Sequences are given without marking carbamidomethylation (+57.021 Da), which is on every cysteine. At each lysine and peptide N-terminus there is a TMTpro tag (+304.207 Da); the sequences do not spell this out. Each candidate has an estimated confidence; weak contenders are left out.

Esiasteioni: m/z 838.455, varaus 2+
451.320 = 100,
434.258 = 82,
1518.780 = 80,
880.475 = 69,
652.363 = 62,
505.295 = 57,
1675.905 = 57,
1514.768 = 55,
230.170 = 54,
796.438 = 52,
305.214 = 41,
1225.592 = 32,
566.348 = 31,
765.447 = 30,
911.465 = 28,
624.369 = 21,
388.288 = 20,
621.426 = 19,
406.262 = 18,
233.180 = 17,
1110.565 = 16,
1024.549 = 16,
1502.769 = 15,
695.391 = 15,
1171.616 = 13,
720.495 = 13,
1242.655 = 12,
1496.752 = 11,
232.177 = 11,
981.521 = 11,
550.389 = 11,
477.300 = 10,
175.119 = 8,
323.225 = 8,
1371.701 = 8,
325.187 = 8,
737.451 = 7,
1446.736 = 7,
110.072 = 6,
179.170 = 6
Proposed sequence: EAFLN(+0.98)TEDK
Conf.: 99%
PTMs: deamidation on N5
Formula: C62[13C]14H120N12[15N]4O25
Calculated mass: 1674.8962 Da
Intensity explained: 69%
Bonds covered: 8 of 8
Protein's organism: Homo sapiens
Residues the ladder does not order: none
Assigned peaks:
ion	m/z
whole tag	305.21
a(1)	406.26
b(1)	434.26
y(1)	451.32
a(2)	477.30
b(2)	505.30
y(2)	566.35
a(3)	624.37
b(3)	652.36
y(3)	695.39
a(4)	737.45
b(4)	765.45
y(4)	796.44
b(5)	880.48
y(5)	911.47
b(6)	981.52
y(6)	1024.55
b(7)	1110.57
y(7)	1171.62
b(8)	1225.59
y(8)	1242.66
parent	1675.91

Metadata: The sample comes from Homo sapiens. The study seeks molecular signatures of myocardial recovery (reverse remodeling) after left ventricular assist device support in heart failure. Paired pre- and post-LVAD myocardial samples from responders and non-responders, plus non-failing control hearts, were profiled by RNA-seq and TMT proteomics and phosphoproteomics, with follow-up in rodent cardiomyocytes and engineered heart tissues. The proteins were cleaved with trypsin. Measured on Q Exactive HF-X. The peak lists were processed by MaxQuant, which moves fragments of known charge to their 1+ m/z.